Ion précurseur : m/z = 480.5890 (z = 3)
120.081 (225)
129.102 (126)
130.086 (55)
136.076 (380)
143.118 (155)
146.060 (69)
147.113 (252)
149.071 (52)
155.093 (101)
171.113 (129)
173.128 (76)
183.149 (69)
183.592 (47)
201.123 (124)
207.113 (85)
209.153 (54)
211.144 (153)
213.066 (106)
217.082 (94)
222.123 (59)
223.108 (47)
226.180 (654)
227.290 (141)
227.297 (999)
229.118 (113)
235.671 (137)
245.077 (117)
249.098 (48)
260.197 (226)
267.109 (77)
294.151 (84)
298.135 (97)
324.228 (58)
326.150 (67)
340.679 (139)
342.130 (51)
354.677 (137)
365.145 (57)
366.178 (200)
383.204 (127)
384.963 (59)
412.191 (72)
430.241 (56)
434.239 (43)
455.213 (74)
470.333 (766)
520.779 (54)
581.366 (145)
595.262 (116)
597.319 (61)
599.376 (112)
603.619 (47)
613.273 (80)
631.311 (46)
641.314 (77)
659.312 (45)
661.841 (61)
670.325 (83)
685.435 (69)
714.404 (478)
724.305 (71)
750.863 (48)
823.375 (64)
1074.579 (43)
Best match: VEHW(kyn)GLDEPLLK 90%
Mods: oxidation to kynurenine on W4; Theoretical neutral mass: 1438.7456 Da; Precursor error: -0.3 ppm; Matched intensity: 42%; Backbone bonds with an ion: 8 of 11; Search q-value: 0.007; Neutral mass: 1438.745 Da; Order not fixed by the main ion series: V1-E2, W4-G5, P9-L10
Annotation: y1 147.113, y2 260.197, y4 470.333, y4^2 235.671, y5 599.376, y6 714.404, y9 1074.579, b2 229.118, b3 366.178, b3^2 183.592, b5 613.273, y1-18 129.102, y1-17 130.086, y5-18 581.366, y10-18^2 597.319, y11-18^2 661.841, b5-18 595.262, b5-18^2 298.135, b6-18^2 354.677, b7-18 823.375, b7-18^2 412.191, a2 201.123, int PLL 324.228, int DEP 342.130, int LDEP 455.213

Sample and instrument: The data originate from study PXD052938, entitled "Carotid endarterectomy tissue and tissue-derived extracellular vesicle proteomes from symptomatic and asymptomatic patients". Taxon: Homo sapiens. Cleavage enzyme: trypsin. Instrument: Orbitrap Exploris 480 (fragmentation by HCD).